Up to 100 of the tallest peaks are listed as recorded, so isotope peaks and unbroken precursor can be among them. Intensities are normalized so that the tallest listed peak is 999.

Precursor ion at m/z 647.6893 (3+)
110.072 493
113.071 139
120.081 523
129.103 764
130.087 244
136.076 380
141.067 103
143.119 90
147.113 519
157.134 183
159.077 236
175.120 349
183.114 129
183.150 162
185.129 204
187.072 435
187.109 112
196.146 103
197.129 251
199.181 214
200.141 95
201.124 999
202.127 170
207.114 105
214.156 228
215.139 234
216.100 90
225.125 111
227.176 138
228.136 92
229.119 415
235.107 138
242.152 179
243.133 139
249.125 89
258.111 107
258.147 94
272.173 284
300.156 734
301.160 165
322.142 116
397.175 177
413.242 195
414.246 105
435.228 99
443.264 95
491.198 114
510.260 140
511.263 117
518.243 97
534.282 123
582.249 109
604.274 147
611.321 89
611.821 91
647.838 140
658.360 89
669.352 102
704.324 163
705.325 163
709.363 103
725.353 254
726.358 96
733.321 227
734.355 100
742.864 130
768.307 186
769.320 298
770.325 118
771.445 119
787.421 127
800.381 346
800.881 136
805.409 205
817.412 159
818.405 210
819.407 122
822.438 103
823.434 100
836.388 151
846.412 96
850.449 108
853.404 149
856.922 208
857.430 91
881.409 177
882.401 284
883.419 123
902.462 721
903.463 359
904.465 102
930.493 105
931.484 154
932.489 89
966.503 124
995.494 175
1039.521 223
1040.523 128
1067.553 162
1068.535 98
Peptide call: QLLSYALIHPATTLEDR
Match confidence: good
Molecular formula: C87H141N23O27 | Precursor mass error: +4.8 ppm | Explained intensity: 19% | Cleavages seen: 5 of 16 | Organism: Homo sapiens | Neutral mass: 1940.046 Da
Interpreted peaks: 110.072 [imm(H)], 136.076 [imm(Y)], 175.120 [y1+], 214.156 [a2+], 225.125 [b2-NH3+], 242.152 [b2+], 658.360 [b6-H2O+], 771.445 [b7-H2O+], 805.409 [y7+], 902.462 [y8+], 903.463 [y8+ isotope], 904.465 [y8+ 2nd isotope], 1039.521 [y9+], 1040.523 [y9+ isotope]

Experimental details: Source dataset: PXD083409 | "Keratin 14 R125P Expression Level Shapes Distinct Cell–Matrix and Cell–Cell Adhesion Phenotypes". In terms of species, the sample is from Homo sapiens. Experimental condition: material: integrin adhesion complexes from keratinocytes; time: 72 h culture; extract: DTBP-crosslinked integrin adhesion complex isolation, in-gel trypsin digestion. Peptides were generated by digestion with trypsin. The data come from Q Exactive HF.